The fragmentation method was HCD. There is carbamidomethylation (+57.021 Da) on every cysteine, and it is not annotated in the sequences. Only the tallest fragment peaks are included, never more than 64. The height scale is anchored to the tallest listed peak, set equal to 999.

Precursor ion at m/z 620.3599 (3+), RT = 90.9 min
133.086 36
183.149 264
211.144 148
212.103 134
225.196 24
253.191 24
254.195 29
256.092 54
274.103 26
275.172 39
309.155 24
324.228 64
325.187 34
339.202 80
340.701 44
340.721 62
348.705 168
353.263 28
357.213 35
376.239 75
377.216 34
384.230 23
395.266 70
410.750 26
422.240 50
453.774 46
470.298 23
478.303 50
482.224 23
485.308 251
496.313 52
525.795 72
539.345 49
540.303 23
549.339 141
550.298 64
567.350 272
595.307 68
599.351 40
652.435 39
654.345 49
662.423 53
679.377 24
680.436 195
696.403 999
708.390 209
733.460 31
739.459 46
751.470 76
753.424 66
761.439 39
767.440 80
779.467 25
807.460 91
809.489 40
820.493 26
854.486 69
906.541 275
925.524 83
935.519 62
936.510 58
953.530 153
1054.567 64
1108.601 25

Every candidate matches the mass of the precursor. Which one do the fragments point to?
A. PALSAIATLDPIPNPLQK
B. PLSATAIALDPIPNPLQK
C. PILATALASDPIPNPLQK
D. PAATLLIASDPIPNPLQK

Candidate C: PILATALASDPIPNPLQK.

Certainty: high
Ion assignments:
mz,ion
275.172,y2
485.308,y4
599.351,y5
696.403,y6
348.705,y6++
809.489,y7
906.541,y8
453.774,y8++
1108.601,y10
211.144,b2
324.228,b3
395.266,b4
496.313,b5
567.350,b6
680.436,b7
751.470,b8
953.530,b10
679.377,y6-NH3
478.303,b5-H2O
549.339,b6-H2O
662.423,b7-H2O
733.460,b8-H2O
820.493,b9-H2O
935.519,b10-H2O
183.149,a2
652.435,a7
212.103,int PN
256.092,int ASD-H2O
274.103,int ASD
309.155,int PNP
325.187,int IPN
339.202,int PLQ
357.213,int LATA
422.240,int PIPN
550.298,int PNPLQ